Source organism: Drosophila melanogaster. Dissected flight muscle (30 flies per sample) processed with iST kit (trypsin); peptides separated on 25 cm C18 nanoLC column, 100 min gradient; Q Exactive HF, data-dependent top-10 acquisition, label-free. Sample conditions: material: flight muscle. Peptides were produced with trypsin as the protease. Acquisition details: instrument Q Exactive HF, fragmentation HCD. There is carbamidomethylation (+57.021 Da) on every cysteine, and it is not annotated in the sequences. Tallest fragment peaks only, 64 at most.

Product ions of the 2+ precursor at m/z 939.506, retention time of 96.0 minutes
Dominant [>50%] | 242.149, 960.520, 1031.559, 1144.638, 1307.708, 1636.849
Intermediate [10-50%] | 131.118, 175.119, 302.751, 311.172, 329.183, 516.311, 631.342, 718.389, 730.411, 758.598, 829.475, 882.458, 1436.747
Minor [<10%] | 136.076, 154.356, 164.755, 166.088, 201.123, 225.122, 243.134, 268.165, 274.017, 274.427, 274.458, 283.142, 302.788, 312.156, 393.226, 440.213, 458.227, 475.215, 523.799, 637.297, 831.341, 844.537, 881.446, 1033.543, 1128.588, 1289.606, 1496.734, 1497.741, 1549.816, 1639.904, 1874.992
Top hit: IQSLEYLAMVVDEVLR
Probability correct: 0.99
Modifications: none
Formula: C84H140N20O26S
Matched intensity: 74%
Cleavages seen: 12 of 15
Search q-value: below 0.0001
Taxon: Drosophila melanogaster
Observed mass: 1876.997 Da
Order not fixed by the main ion series: I1-Q2, E13-L15
Peak labels: 136.076 [Y immonium] | 175.119 [y1] | 201.123 [internal-SL] | 225.122 [b2-NH3] | 242.149 [b2] | 243.134 [internal-LE] | 311.172 [b3-H2O] | 312.156 [b3-NH3] | 329.183 [b3] | 458.227 [internal-QSLE] | 516.311 [y4] | 631.342 [y5] | 730.411 [y6] | 829.475 [y7] | 960.520 [y8] | 1031.559 [y9] | 1144.638 [y10] | 1307.708 [y11] | 1436.747 [y12] | 1549.816 [y13] | 1636.849 [y14]